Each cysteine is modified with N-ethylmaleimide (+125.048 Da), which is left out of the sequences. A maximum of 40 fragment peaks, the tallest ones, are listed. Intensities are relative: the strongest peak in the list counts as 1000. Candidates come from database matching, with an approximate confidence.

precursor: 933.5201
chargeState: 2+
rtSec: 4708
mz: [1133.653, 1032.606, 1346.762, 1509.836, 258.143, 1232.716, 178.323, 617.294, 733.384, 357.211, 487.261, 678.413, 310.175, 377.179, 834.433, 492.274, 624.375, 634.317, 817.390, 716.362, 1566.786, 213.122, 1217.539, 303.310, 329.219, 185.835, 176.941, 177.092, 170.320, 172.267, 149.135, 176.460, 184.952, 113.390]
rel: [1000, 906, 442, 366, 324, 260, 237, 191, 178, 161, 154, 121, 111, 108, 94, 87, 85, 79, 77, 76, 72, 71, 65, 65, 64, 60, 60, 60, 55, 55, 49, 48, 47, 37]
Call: TGVVYNVTPSAVGVIVYK
Estimated confidence: highly likely
Chemical formula: C87H140N20O25
Monoisotopic mass: 1865.0299 Da
Precursor mass error: -2.3 ppm
Explained intensity: 76%
Bond coverage: 8 of 17
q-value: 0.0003
Source protein: RHTO0S19e02322g1_1 (FGENESH: predicted gene_13.216, A0A061BL35)
Residues: 61-78
Taxon: Rhodotorula toruloides
Observed mass: 1865.026 Da
Residues whose order the peaks leave open: T1-V3, P9-V12, G13-V16, Y17-K18
Fragment ions:
mz,ion
310.175,y2
678.413,y6
1032.606,y10
1133.653,y11
1232.716,y12
1346.762,y13
1509.836,y14
258.143,b3
357.211,b4
634.317,b6
733.384,b7
834.433,b8
617.294,b6-NH3
716.362,b7-NH3
329.219,a4
377.179,int. VYN

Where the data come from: The study covers Yarrowia lipolytica and Rhodotorula toruloides. Recorded for this sample: strain: IFO0880; material: cells; method: label-free data-dependent acquisition, Orbitrap Fusion Lumos. Protein digestion was performed with trypsin. Fragmentation technique: HCD.